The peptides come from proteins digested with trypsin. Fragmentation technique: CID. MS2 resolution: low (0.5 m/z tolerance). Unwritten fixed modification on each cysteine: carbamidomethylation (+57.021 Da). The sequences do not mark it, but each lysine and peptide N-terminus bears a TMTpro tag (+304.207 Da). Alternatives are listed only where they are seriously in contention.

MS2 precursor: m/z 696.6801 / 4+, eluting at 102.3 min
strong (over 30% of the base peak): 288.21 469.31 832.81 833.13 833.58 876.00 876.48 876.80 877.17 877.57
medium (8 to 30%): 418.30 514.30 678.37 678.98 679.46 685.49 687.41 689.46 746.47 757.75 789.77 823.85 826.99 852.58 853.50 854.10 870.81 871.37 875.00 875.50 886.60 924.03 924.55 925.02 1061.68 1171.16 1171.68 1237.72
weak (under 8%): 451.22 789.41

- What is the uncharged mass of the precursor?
  Computed: 2782.691 Da. Method: (m/z − 1.00728) × 4.

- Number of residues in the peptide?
  It has 19 residues.

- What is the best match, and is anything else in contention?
  LSKPTLENLTPVVLRPEIR [99%]

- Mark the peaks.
  y2 = 288.21; b1 = 418.30; b3²⁺ = 469.31; y4 = 514.30; b7²⁺ = 689.46; b8²⁺ = 746.47; b15³⁺ = 757.75; y18³⁺ = 789.41; b17³⁺ = 833.13; b10²⁺ = 853.50; b18³⁺ = 870.81; y15²⁺ = 876.00; y16²⁺ = 924.03; y9-NH3 = 1061.68